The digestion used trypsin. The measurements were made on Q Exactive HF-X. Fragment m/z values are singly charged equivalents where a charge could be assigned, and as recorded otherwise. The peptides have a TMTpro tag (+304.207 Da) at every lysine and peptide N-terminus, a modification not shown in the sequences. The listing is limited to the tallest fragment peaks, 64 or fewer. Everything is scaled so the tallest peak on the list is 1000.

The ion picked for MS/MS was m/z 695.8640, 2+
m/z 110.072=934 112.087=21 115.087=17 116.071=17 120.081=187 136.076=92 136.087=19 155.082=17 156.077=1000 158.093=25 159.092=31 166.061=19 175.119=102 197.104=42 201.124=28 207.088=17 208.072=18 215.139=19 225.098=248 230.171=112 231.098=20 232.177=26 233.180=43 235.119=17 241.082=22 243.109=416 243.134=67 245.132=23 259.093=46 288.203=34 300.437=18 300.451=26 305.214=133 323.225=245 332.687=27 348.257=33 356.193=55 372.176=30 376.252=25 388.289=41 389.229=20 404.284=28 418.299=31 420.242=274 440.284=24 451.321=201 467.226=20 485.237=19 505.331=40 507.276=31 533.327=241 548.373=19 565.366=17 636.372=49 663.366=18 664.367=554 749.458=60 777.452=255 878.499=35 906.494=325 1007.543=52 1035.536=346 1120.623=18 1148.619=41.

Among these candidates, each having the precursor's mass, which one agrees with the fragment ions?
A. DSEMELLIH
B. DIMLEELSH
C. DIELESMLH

The peptide is DIMLEELSH (B). In terms of matched b and y ions, the counts are 3 for A, 11 for B and 3 for C.

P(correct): 99%
Annotated peaks: y1 = 156.077 | y2 = 243.109 | y3 = 356.193 | y4 = 485.237 | b1 = 420.242 | b2 = 533.327 | b3 = 664.367 | b4 = 777.452 | b5 = 906.494 | b6 = 1035.536 | b7 = 1148.619 | y2-H2O = 225.098 | y4-H2O = 467.226 | a2 = 505.331 | a3 = 636.372 | a4 = 749.458 | a5 = 878.499 | a6 = 1007.543 | a7 = 1120.623 | internal-LS = 201.124 | internal-LE-CO = 215.139 | internal-EE-CO = 231.098 | internal-EE-H2O = 241.082 | internal-LE = 243.134 | internal-IM = 245.132 | internal-EE = 259.093 | internal-LEE = 372.176 | imm(H) = 110.072 | tag ion = 305.214